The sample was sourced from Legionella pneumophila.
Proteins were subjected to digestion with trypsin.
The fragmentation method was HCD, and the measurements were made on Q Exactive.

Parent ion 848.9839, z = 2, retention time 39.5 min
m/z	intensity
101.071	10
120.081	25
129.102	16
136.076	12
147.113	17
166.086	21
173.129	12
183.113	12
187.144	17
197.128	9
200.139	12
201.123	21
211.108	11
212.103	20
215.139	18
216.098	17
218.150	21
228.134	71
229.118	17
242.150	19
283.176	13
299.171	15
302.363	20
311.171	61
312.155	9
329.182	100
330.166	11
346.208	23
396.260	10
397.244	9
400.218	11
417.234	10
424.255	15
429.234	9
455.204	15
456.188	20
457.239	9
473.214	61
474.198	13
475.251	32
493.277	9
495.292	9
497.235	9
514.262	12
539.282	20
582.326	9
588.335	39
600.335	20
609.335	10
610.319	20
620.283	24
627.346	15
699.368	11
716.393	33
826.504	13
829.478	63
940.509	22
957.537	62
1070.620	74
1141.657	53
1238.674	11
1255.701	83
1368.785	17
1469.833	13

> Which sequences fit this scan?
INTLNALQLQLEQAK
Chance of being right: 99%

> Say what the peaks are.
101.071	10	immonium Q
120.081	25	unassigned
129.102	16	y(1)-H2O
136.076	12	unassigned
147.113	17	y(1)
166.086	21	unassigned
173.129	12	unassigned
183.113	12	unassigned
187.144	17	TL-CO internal
197.128	9	TL-H2O internal
200.139	12	a(2)
201.123	21	y(2)-NH3
211.108	11	b(2)-NH3
212.103	20	unassigned
215.139	18	TL internal
216.098	17	NT internal
218.150	21	y(2)
228.134	71	b(2)
229.118	17	unassigned
242.150	19	LQ internal
283.176	13	unassigned
299.171	15	LNA internal
302.363	20	unassigned
311.171	61	b(3)-H2O
312.155	9	b(3)-NH3
329.182	100	b(3)
330.166	11	unassigned
346.208	23	y(3)
396.260	10	unassigned
397.244	9	unassigned
400.218	11	TLNA internal
417.234	10	unassigned
424.255	15	b(4)-H2O
429.234	9	unassigned
455.204	15	unassigned
456.188	20	unassigned
457.239	9	y(4)-H2O
473.214	61	unassigned
474.198	13	unassigned
475.251	32	y(4)
493.277	9	unassigned
495.292	9	unassigned
497.235	9	unassigned
514.262	12	unassigned
539.282	20	b(5)-NH3
582.326	9	unassigned
588.335	39	y(5)
600.335	20	unassigned
609.335	10	b(6)-H2O
610.319	20	b(6)-NH3
620.283	24	unassigned
627.346	15	b(6)
699.368	11	y(6)-NH3
716.393	33	y(6)
826.504	13	unassigned
829.478	63	y(7)
940.509	22	y(8)-NH3
957.537	62	y(8)
1070.620	74	y(9)
1141.657	53	y(10)
1238.674	11	y(11)-NH3
1255.701	83	y(11)
1368.785	17	y(12)
1469.833	13	y(13)

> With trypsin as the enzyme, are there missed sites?
Zero.